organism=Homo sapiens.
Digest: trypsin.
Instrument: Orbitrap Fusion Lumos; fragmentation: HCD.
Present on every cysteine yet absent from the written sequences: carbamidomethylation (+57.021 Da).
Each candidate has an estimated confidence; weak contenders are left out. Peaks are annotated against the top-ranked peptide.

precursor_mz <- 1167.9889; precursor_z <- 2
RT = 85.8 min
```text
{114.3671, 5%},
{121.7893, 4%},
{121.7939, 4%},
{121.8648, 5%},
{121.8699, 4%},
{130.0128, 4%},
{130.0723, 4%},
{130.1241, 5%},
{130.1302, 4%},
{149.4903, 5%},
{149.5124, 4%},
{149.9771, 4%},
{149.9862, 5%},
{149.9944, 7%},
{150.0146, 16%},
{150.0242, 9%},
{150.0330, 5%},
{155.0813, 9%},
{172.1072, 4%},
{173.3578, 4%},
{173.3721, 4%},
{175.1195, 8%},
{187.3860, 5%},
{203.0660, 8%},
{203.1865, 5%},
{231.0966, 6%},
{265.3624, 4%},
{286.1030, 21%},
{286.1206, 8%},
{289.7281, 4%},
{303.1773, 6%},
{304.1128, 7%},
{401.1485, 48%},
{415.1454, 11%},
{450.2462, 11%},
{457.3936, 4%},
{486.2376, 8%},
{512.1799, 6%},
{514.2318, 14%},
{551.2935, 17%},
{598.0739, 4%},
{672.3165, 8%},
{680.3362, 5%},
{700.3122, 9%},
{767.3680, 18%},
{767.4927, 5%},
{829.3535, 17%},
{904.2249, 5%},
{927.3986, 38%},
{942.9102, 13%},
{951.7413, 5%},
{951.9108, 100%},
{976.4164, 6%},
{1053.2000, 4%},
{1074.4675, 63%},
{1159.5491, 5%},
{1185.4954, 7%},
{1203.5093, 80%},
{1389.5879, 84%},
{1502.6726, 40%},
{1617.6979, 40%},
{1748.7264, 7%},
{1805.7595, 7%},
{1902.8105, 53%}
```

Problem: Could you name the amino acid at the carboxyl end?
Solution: Arginine, written R.

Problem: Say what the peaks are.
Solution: internal PG at 155.0813, y1 at 175.1195, b2 at 203.0660, internal TE at 231.0966, b3-H2O at 286.1030, internal PGM at 286.1206, y2 at 303.1773, b3 at 304.1128, internal PGMD at 401.1485, b4-H2O at 415.1454, y3 at 450.2462, internal PGMDL at 514.2318, y4 at 551.2935, y5 at 680.3362, internal PGMDLW at 700.3122, y6 at 767.3680, y7 at 927.3986, y15-H2O++ at 942.9102, y15++ at 951.9108, y8 at 1074.4675, y9-H2O at 1185.4954, y9 at 1203.5093, y10 at 1389.5879, y11 at 1502.6726, y12 at 1617.6979, y13 at 1748.7264, y14 at 1805.7595, y15 at 1902.8105

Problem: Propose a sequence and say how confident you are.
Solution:
  SDTEPGMDLWEFCSETFQR [confident, 99%]

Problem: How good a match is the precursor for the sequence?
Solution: Theoretical m/z 1167.9857; mass error +2.7 ppm.

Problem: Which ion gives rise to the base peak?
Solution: The ion y15++ accounts for m/z 951.9108: the last 15 residues (PGMDLWEFCSETFQR), charge 2+.